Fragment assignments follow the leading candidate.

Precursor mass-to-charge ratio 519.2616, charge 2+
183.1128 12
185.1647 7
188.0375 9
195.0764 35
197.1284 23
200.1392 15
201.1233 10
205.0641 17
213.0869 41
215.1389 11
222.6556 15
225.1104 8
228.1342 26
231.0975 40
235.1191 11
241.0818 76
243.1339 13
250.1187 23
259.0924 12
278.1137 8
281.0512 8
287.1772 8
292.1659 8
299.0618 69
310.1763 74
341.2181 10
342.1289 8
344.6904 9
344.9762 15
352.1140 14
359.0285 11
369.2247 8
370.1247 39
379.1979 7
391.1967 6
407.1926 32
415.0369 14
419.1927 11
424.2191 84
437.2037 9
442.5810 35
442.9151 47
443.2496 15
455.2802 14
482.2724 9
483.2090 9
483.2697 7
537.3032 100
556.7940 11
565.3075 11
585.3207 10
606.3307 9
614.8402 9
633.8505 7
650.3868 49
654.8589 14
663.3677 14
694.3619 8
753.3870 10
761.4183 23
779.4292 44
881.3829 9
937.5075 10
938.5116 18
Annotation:
- y2+, 310.1763
- y3+, 424.2191
- y4+, 537.3032
- y5+, 650.3868
- y6+, 779.4292
- b2+, 259.0924
- y2-H2O+, 292.1659
- y3-NH3+, 407.1926
- y6-H2O+, 761.4183
- b2-H2O+, 241.0818
- b3-H2O+, 370.1247
- b4-H2O+, 483.2090
- a2+, 231.0975
- int. LN-CO, 200.1392
- int. EL-CO, 215.1389
- int. LN, 228.1342
- int. EL, 243.1339
- int. NY-CO, 250.1187
- int. NY, 278.1137
- int. LLN, 341.2181
- int. LNY, 391.1967
Putative peptide: EEELLNYK (0.99)
Mods: none
Share of listed intensity explained: 52%
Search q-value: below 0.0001
Protein match: DNA-directed RNA polymerase subunit alpha (rpoA, Q8KAJ8)
Protein positions: 289-296
Species: Chlorobaculum tepidum
Observed mass: 1036.509 Da
Order not fixed by the main ion series: Y7-K8

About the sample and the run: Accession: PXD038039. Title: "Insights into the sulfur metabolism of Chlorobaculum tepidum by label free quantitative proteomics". The sample was prepared from Chlorobaculum tepidum TLS. The sample: material: whole cell lysate; time: 40 hours post incubation. Digestion: trypsin. For these spectra the fragmentation method was HCD.